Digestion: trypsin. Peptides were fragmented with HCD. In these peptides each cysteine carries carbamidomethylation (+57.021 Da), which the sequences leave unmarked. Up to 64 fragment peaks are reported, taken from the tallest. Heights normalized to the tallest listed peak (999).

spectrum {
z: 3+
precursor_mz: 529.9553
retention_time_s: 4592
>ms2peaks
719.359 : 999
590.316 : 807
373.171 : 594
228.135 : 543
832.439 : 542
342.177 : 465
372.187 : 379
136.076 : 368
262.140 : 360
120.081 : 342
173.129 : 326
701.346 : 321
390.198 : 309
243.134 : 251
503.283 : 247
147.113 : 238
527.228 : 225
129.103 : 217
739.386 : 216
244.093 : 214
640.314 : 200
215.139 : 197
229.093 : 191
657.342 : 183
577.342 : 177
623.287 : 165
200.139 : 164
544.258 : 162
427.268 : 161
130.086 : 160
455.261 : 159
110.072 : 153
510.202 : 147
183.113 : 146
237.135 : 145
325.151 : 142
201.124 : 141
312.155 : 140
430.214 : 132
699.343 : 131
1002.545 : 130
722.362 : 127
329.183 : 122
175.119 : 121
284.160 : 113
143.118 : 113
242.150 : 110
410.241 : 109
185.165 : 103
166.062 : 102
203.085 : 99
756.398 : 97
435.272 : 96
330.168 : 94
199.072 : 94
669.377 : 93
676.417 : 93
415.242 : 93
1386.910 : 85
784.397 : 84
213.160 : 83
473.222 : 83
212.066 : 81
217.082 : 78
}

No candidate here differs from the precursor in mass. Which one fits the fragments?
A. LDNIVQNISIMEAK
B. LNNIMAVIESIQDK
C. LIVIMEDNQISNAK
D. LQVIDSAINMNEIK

B, namely LNNIMAVIESIQDK.

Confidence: almost certain
What each peak is:
- y6, 719.359
- y5, 590.316
- y3-17, 373.171
- b2, 228.135
- y7, 832.439
- b3, 342.177
- y3-18, 372.187
- y2, 262.140
- int(SI-28), 173.129
- y6-18, 701.346
- y3, 390.198
- int(IE), 243.134
- y4, 503.283
- y1, 147.113
- y1-18, 129.103
- b7-17, 739.386
- int(QD), 244.093
- b6-17, 640.314
- int(IE-28), 215.139
- int(NN), 229.093
- b6, 657.342
- a2, 200.139
- a4, 427.268
- y1-17, 130.086
- b4, 455.261
- int(SI-18), 183.113
- b3-17, 325.151
- int(SI), 201.124
- int(IES-18), 312.155
- int(NIMA), 430.214
- y9, 1002.545
- int(SIQ), 329.183
- int(IQ), 242.150
- int(VI-28), 185.165
- int(MA), 203.085
- int(IES), 330.168
- int(ES-18), 199.072
- int(VI), 213.160
- int(ES), 217.082